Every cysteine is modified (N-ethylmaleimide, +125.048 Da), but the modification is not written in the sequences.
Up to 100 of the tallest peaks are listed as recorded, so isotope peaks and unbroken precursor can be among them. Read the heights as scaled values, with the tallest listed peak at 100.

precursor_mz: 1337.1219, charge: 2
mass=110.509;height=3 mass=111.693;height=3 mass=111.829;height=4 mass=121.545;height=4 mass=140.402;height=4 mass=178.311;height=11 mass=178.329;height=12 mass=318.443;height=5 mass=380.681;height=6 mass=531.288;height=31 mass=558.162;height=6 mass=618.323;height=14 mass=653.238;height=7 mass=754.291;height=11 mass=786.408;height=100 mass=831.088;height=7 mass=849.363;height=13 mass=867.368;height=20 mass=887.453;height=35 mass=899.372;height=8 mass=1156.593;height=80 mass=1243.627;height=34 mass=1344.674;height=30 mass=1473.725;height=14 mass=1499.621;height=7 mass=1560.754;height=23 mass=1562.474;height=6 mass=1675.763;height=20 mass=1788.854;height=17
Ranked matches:
1) TICCTILDSETSPTATPASPSATR - fairly high, 90%
Formula: C111H181N29O43S2
Calculated mass: 2672.2309 Da
Mass error: -0.6 ppm
Taxon: Rhodotorula toruloides
Precursor neutral mass: 2672.229 Da
Order not fixed by the main ion series: T1-I6, P13-A15, P17-A18, P20-R24
Peak assignments:
| m/z | ion |
|---|---|
| 531.29 | y5 |
| 618.32 | y6 |
| 786.41 | y8 |
| 887.45 | y9 |
| 1156.59 | y12 |
| 1243.63 | y13 |
| 1344.67 | y14 |
| 1473.73 | y15 |
| 1560.75 | y16 |
| 1675.76 | y17 |
| 1788.85 | y18 |
| 653.24 | b4-H2O |
| 754.29 | b5-H2O |
| 867.37 | b6-H2O |
| 1499.62 | b12-H2O |

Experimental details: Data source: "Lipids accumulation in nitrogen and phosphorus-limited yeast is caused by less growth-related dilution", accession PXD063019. Species listed for the study: Yarrowia lipolytica and Rhodotorula toruloides. Experimental condition: strain: IFO0880; material: cells; method: label-free data-dependent acquisition, Orbitrap Fusion Lumos. Digest: trypsin. MS2 fragmentation method: HCD.